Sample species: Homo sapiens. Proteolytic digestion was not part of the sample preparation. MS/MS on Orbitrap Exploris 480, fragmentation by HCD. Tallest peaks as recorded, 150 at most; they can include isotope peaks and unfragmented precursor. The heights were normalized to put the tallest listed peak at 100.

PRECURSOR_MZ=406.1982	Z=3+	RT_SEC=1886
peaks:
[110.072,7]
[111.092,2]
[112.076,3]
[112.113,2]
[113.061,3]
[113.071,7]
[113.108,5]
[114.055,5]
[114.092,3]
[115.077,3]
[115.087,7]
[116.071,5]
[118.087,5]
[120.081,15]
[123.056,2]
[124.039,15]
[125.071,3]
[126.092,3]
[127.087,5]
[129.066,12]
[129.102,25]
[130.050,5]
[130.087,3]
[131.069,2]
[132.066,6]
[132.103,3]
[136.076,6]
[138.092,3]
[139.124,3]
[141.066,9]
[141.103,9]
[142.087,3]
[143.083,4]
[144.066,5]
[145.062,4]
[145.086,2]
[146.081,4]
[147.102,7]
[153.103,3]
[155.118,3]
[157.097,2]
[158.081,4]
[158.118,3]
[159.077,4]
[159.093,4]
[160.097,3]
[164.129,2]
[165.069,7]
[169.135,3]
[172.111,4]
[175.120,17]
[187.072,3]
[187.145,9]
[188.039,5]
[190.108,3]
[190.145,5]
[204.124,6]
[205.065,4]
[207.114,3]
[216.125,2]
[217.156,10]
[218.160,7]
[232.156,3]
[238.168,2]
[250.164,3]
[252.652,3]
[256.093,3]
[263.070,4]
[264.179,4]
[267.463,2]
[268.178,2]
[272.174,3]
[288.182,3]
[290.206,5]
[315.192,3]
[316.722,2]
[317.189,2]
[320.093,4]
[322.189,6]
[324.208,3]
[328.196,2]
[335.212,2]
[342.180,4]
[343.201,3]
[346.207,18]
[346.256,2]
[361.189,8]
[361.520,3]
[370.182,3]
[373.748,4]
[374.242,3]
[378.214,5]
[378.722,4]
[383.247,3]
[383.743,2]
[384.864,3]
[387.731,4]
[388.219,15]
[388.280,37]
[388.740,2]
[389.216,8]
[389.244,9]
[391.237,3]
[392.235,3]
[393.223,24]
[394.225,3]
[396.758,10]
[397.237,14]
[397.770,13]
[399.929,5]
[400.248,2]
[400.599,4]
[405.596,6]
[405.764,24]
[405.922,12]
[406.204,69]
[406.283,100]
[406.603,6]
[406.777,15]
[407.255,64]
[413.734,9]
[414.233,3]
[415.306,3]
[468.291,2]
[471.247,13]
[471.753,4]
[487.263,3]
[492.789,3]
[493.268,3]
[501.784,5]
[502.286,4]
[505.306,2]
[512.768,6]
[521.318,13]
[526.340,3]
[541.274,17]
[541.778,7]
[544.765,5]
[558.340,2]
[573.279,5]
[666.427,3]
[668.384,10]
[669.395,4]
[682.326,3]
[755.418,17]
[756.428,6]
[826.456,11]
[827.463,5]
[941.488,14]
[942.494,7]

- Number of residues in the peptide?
  The peptide has 11 residues.

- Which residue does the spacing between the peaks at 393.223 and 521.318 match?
  The observed gap, 128.095, agrees with the residue mass of lysine (K), 128.095.

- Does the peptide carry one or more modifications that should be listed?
  The answer is yes: oxidation on M3.

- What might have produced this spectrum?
  1) AGM(ox)DASFKAFR (confidence 99%)

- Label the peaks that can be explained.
  y3 393.223
y1 175.120
y10-64^2 541.274
y6 755.418
immonium F 120.081
y8 941.488
y8^2 471.247
y4 521.318
b2 129.066
y7 826.456
y5 668.384
y7^2 413.734
y10-64^2+i 541.778
y8+i 942.494
y2 322.189
y9-64^2 512.768
y6+i 756.428
y9^2 544.765
y10^2 573.279
y7+i 827.463
y6^2 378.214
internal GM(ox)D 320.093
y8^2+i 471.753
y3+i 394.225
y7^2+i 414.233
precursor-64^3 384.864
y4-17^2 252.652

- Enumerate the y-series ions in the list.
  y1, y2, y3, y4, y5, y6, y7, y8, y9 and y10.